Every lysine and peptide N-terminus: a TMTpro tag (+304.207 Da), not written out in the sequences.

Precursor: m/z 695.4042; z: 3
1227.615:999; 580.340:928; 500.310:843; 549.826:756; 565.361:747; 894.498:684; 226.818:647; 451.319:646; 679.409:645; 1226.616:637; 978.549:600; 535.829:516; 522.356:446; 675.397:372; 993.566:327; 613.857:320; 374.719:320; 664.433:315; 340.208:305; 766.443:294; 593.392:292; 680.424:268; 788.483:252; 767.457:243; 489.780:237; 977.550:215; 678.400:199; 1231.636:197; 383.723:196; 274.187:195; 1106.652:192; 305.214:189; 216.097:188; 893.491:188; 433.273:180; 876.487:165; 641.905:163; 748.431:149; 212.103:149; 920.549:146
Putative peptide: GAFVSQVLPNSSAAK
Confidence: almost certain, 99%
Alternatives: -
Modifications: only the fixed ones
Monoisotopic mass: 2083.1923 Da
Error: -0.7 ppm
Matched intensity: 44%
Bonds covered: 12 of 14
Measured neutral mass: 2083.191 Da
Order not fixed by the main ion series: G1-A2, P9-N10
Labelled peaks:
451.319 y1
522.356 y2
593.392 y3
680.424 y4
767.457 y5
978.549 y7
489.780 y7++
433.273 b2
580.340 b3
679.409 b4
766.443 b5
894.498 b6
993.566 b7
1106.652 b8
748.431 b5-H2O
876.487 b6-H2O
212.103 int PN
216.097 int SQ
305.214 whole tag

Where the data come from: Peptides were produced with trypsin as the protease. Instrument used: Orbitrap Fusion Lumos.